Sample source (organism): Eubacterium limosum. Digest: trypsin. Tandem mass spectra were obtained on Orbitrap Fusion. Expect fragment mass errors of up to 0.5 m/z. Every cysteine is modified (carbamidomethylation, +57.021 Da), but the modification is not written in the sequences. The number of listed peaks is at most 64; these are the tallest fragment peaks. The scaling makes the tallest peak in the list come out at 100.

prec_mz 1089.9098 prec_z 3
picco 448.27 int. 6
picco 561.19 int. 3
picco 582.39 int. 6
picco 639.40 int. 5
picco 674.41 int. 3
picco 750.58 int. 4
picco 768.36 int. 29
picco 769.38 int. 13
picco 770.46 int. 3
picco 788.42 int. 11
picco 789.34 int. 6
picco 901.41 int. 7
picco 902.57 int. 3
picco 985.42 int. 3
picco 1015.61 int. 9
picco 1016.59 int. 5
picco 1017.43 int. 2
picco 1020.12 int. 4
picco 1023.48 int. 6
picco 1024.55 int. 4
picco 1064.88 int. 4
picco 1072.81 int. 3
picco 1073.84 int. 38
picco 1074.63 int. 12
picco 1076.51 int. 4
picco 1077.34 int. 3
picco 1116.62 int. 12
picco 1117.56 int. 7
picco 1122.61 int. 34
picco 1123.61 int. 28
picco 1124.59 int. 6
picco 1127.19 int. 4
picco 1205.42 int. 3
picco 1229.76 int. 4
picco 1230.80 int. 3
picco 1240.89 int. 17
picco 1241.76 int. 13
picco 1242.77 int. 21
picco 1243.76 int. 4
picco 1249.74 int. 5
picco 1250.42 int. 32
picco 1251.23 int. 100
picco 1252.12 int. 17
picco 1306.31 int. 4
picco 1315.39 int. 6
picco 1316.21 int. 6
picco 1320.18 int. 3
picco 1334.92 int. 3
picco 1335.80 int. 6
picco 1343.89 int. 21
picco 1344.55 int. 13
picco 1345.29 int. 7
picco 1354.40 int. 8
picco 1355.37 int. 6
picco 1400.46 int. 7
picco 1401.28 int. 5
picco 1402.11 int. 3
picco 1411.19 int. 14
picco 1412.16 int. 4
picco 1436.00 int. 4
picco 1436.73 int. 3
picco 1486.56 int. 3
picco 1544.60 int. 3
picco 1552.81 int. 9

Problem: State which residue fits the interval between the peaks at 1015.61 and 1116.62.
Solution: For a gap of 101.01, the match is threonine (T), with residue mass 101.05.

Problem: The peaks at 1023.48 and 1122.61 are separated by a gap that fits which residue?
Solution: The gap is 99.13, which matches valine (V), residue mass 99.07.

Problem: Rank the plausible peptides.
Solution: AVQVALGEPSAVPAGQYAEEALTNLNLLDSVK, 99%

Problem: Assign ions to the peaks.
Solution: 1073.84 (y20^2), 1122.61 (b12), 1250.42 (y24^2), 768.36 (b8), 1123.61 (b12 isotope), 1343.89 (y26^2), 1240.89 (b25^2), 1411.19 (b28^2), 769.38 (b8 isotope), 1116.62 (y10), 788.42 (y7), 1015.61 (y9), 1354.40 (b27^2), 1117.56 (y10 isotope), 1345.29 (b27-18^2), 582.39 (b6), 1315.39 (y25^2), 789.34 (y7 isotope), 1023.48 (b11), 448.27 (y4), 639.40 (b7), 1016.59 (y9 isotope), 1076.51 (b22^2), 1024.55 (b11 isotope), 1127.19 (b23^2), 1020.12 (b21^2), 1229.76 (y11), 1230.80 (y11 isotope), 674.41 (y6)